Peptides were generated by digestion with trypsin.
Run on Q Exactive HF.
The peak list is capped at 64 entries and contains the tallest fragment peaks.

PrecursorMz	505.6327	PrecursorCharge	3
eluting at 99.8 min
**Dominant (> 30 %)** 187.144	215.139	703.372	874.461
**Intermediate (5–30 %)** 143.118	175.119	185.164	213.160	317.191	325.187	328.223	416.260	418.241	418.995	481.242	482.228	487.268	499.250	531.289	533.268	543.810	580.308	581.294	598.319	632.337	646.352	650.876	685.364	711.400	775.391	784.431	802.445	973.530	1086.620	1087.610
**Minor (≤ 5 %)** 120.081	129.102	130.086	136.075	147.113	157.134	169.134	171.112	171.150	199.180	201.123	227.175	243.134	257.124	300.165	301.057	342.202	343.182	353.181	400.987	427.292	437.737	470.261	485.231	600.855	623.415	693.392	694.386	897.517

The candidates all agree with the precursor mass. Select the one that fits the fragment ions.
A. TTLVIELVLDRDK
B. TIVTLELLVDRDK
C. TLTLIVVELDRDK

C, sequence TLTLIVVELDRDK.

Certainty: firm
Interpreted peaks: 129.102 (y1-18) | 130.086 (y1-17) | 147.113 (y1) | 185.164 (internal IV-28) | 187.144 (a2) | 199.180 (internal LI-28) | 213.160 (internal IV) | 215.139 (b2) | 227.175 (internal LI) | 243.134 (internal EL) | 328.223 (internal LTL) | 342.202 (internal VEL) | 418.241 (y3) | 427.292 (internal TLIV) | 437.737 (y7^2) | 487.268 (y8^2) | 533.268 (y4) | 543.810 (y9^2) | 623.415 (b6-18) | 646.352 (y5) | 650.876 (y11^2) | 775.391 (y6) | 874.461 (y7) | 973.530 (y8) | 1086.620 (y9)
Looks chimeric with: QGAIEVLVATDVAAR [z=3] - 175.119 (y1) | 257.124 (b3) | 317.191 (y3) | 416.260 (y4) | 499.250 (b5) | 531.289 (y5) | 598.319 (b6) | 632.337 (y6) | 703.372 (y7) | 711.400 (b7) | 802.445 (y8)